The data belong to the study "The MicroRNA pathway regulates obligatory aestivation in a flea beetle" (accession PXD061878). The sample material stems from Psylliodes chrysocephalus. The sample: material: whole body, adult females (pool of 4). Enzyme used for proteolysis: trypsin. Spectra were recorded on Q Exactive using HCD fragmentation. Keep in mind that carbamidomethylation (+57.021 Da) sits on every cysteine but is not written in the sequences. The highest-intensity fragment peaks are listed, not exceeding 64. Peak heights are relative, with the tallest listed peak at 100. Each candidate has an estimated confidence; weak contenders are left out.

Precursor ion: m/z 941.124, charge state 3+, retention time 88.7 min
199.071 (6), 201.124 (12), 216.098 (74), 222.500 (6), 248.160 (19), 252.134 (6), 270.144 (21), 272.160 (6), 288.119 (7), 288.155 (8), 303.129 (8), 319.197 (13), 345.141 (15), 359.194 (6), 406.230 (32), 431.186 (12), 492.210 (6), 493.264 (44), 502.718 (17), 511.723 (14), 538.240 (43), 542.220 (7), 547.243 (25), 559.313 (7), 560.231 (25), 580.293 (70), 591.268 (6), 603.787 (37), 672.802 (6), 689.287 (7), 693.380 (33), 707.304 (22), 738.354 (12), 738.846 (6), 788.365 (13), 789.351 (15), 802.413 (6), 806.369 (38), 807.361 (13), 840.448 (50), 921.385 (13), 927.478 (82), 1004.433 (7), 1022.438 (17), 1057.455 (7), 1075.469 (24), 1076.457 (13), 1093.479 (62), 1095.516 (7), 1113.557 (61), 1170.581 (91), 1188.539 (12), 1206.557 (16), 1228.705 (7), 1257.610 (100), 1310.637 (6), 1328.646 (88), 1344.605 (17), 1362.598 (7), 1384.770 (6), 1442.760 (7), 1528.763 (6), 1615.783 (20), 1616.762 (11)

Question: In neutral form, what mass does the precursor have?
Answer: The expression (m/z − 1.00728) × 3 evaluates to 2820.350 Da.

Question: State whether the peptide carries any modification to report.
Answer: None to report.

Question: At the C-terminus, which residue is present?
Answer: Lysine (K).

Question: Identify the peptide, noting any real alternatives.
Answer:
  SQSQEFVDTAISSLASGWSFLSSSATK 0.99

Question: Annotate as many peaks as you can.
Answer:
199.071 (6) b2-17, 201.124 (12) internal IS, 216.098 (74) b2, 222.500 (6) none, 248.160 (19) y2, 252.134 (6) none, 270.144 (21) internal ISS-18, 272.160 (6) internal AIS, 288.119 (7) internal DTA, 288.155 (8) internal ISS, 303.129 (8) b3, 319.197 (13) y3, 345.141 (15) internal SQE, 359.194 (6) internal AISS, 406.230 (32) y4, 431.186 (12) b4, 492.210 (6) internal SQEF, 493.264 (44) y5, 502.718 (17) none, 511.723 (14) none, 538.240 (43) none, 542.220 (7) b5-18, 547.243 (25) none, 559.313 (7) none, 560.231 (25) b5, 580.293 (70) y6, 591.268 (6) none, 603.787 (37) none, 672.802 (6) none, 689.287 (7) b6-18, 693.380 (33) y7, 707.304 (22) b6, 738.354 (12) none, 738.846 (6) none, 788.365 (13) b7-18, 789.351 (15) b7-17, 802.413 (6) none, 806.369 (38) b7, 807.361 (13) none, 840.448 (50) y8, 921.385 (13) b8, 927.478 (82) y9, 1004.433 (7) b9-18, 1022.438 (17) b9, 1057.455 (7) none, 1075.469 (24) b10-18, 1076.457 (13) b10-17, 1093.479 (62) b10, 1095.516 (7) none, 1113.557 (61) y10, 1170.581 (91) y11, 1188.539 (12) b11-18, 1206.557 (16) b11, 1228.705 (7) none, 1257.610 (100) y12, 1310.637 (6) y13-18, 1328.646 (88) y13, 1344.605 (17) none, 1362.598 (7) b13-18, 1384.770 (6) none, 1442.760 (7) none, 1528.763 (6) y15, 1615.783 (20) y16, 1616.762 (11) none

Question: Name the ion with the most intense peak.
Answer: It is y12 at m/z 1257.610: the last 12 residues (SGWSFLSSSATK), charge 1+.